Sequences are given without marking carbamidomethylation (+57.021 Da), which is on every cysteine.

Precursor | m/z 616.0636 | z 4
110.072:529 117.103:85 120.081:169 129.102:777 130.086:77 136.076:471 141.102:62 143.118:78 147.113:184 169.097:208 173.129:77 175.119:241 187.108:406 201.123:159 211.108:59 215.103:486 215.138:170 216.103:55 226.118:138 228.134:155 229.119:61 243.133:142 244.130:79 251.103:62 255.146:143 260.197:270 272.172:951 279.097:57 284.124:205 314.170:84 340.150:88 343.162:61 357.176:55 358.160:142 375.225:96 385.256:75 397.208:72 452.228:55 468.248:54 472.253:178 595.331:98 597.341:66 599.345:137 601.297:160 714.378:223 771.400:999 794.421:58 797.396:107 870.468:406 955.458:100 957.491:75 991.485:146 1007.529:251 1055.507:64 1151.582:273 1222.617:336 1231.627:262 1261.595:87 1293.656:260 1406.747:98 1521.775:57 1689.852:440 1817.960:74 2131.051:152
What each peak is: 175.12 [y1] | 272.17 [y2] | 472.25 [y4] | 601.30 [y5] | 714.38 [y6] | 771.40 [y7] | 870.47 [y8] | 1007.53 [y9] | 1151.58 [y11] | 1222.62 [y12] | 1293.66 [y13] | 1406.75 [y14] | 1521.78 [y15] | 1689.85 [y17] | 1817.96 [y18] | 215.10 [b2] | 314.17 [b3] | 1055.51 [b10] | 255.15 [y2-NH3] | 2131.05 [y21-NH3] | 187.11 [a2] | 141.10 [int(PA-CO)] | 169.10 [int(PA)] | 201.12 [int(DL-CO)] | 215.14 [int(LE-CO)] | 228.13 [int(VQ)] | 229.12 [int(DL)] | 243.13 [int(LE)] | 244.13 [int(DK)] | 284.12 [int(PAD)] | 343.16 [int(DVQ)] | 397.21 [int(PADL)] | 468.25 [int(PADLA)] | 110.07 [immonium H]
Assignment: VDVQSDKPADLAAGSHVGLEAEPR, probability 0.99
Monoisotopic mass: 2460.2245 Da
Precursor error: +0.3 ppm
Matched intensity: 66%
Bond coverage: 17 of 23
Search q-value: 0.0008
Residues the ladder does not order: V1-D2, Q4-D6, P8-A9, G14-S15, A21-E22

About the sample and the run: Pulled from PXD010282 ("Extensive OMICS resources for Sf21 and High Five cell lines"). Organisms in this study: Spodoptera frugiperda and Trichoplusia ni. Recorded for this sample: strain: Sf21; material: cells; extract: tryptic peptides, high pH reversed-phase prefractionated; method: MaxQuant Andromeda peak list, HCD FTMS. Protease used: trypsin. Charge deconvolution was applied to those fragments whose charge was readable.